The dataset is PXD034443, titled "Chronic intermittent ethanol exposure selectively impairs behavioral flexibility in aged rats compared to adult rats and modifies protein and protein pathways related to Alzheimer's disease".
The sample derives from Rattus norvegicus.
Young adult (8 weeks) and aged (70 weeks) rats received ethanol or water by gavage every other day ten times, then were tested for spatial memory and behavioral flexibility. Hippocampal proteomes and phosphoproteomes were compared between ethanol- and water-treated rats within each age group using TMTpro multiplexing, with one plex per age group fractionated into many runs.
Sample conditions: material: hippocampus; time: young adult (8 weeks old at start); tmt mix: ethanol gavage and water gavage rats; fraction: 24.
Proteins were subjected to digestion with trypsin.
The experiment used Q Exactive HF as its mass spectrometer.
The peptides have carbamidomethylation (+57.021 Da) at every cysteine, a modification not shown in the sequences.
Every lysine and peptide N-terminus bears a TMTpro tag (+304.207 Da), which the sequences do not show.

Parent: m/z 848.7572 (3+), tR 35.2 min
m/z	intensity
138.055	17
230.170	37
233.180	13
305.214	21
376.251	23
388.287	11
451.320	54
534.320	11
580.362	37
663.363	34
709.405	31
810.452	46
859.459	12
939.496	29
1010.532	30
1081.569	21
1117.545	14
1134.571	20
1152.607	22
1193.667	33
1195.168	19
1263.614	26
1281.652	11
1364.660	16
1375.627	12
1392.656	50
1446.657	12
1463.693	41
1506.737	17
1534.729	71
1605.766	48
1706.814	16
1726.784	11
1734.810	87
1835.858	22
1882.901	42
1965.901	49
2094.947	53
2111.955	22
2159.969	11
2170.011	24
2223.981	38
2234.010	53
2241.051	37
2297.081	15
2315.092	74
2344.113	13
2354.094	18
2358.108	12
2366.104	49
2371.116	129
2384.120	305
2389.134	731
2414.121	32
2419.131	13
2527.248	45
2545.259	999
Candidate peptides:
1. ASAEGREEEEAAAETEEK (99%)
Chemical formula: C92[13C]14H172N24[15N]4O43
Theoretical neutral mass: 2543.2484 Da
Precursor mass error: +0.5 ppm
Explained intensity: 22%
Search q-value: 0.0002
From protein: Protein flightless-1 homolog (Flii, Q5RKI5)
Neutral mass: 2543.250 Da
Residues whose order the peaks leave open: S2-A3, G5-E8
Peak labels: y1 +K at 451.320, y2 +E at 580.362, y3 +E at 709.405, y4 +T at 810.452, y5 +E at 939.496, y6 +A at 1010.532, y7 +A at 1081.569, y8 +A at 1152.607, y9 +E at 1281.652, b1 +A at 376.251, b3 +SA at 534.320, b4 +E at 663.363, b8 at 1134.571, b9 +E at 1263.614, b10 +E at 1392.656, b11 +A at 1463.693, b12 +A at 1534.729, b13 +A at 1605.766, b14 +E at 1734.810, b15 +T at 1835.858, b6-NH3 at 859.459, b8-NH3 at 1117.545, b10-NH3 at 1375.627, b11-NH3 at 1446.657, a10 at 1364.660, a12 at 1506.737, a14 at 1706.814, tag ion at 305.214